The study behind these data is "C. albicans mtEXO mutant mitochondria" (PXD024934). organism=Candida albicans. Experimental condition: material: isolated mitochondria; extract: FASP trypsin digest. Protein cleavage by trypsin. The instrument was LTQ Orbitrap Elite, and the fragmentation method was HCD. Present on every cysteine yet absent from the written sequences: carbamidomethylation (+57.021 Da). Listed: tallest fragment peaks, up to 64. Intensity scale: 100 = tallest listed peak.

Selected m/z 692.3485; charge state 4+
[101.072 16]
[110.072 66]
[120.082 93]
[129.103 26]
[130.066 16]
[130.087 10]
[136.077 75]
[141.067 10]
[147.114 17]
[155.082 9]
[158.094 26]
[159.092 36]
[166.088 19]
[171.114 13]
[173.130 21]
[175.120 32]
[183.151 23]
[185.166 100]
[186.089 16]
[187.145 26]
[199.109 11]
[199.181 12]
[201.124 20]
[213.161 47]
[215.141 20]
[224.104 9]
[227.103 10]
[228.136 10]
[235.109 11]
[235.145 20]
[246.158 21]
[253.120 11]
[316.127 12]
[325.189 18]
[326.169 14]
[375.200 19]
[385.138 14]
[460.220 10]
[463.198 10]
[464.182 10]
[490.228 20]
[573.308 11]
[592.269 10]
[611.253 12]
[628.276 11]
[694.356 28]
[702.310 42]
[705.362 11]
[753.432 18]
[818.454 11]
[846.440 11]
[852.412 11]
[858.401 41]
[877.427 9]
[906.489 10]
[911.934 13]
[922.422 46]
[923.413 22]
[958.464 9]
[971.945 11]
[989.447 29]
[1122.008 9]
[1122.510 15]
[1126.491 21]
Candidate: VITPINWVPGDDVLVHMGVPDDEAR with a sodium ion in place of a proton (+21.982 Da) (unlocalised), probability 90%
Protein: Thioredoxin peroxidase (PRX1, Q5A5A0); Location: 196-220
Ion assignments:
a2	185.166
imm. H	110.072
b2	213.161
y17(2+)	922.422
y6	702.310
y8	858.401
imm. W	159.092
y1	175.120
y9	989.447
internal IT-CO	187.145
y1-NH3	158.094
y2	246.158
y10	1126.491
internal IT	215.141
y4	490.228
y3	375.200
internal PIN	325.189
y20(2+) isotope	1122.510
internal TP-CO	171.114
internal TP	199.109
y18(2+)	971.945
internal IN	228.136
y20(2+)	1122.008
internal PG	155.082